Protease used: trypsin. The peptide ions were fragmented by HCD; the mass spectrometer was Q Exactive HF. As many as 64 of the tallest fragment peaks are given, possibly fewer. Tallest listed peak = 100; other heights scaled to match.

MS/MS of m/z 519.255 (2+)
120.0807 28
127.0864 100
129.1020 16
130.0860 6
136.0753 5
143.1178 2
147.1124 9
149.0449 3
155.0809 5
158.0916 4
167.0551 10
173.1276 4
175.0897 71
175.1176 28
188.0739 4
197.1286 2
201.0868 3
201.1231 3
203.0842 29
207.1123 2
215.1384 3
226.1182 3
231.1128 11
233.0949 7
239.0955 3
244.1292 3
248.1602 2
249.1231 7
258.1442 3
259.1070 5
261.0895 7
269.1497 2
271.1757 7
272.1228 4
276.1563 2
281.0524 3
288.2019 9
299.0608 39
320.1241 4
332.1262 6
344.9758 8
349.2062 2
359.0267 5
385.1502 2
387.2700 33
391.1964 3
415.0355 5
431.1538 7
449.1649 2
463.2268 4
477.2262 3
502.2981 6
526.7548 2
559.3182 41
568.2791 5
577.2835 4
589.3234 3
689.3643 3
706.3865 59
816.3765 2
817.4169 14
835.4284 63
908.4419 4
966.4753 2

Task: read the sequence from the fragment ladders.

The precursor is at m/z 519.255, its charge is 2+, and its neutral mass is 1036.495 Da.

From a start of water plus a proton (19.018), the y ions read from the C-terminal end:
y1 175.1176: +156.0998 = R
y2 288.2019: +113.0843 = L/I
y3 387.2700: +99.0681 = V
y4 502.2981: +115.0281 = D
y5 559.3182: +57.0201 = G
y6 706.3865: +147.0683 = F
y7 835.4284: +129.0419 = E
y8 966.4753: +131.0469 = M
Remaining mass between the last y ion and MH+: 71.03 = A

Series: b; read from: N-terminus; start: a proton (1.007):
b2 203.0842: +202.0769 = possibly A + M, or D + S, or T + T
b3 332.1262: +129.0420 = E

Assigned peptide AMEFGDVLR, theoretical mass 1036.501 Da. The mass differences alone cannot distinguish L from I.

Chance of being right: 0.99
Peaks accounted for:
120.0807,imm F
158.0916,y1-NH3
175.0897,a2
175.1176,y1
203.0842,b2
233.0949,int. ME-CO
261.0895,int. ME
271.1757,y2-NH3
272.1228,int. GDV
288.2019,y2
320.1241,int. FGD
332.1262,b3
387.2700,y3
449.1649,int. EFGD
502.2981,y4
559.3182,y5
689.3643,y6-NH3
706.3865,y6
817.4169,y7-H2O
835.4284,y7
966.4753,y8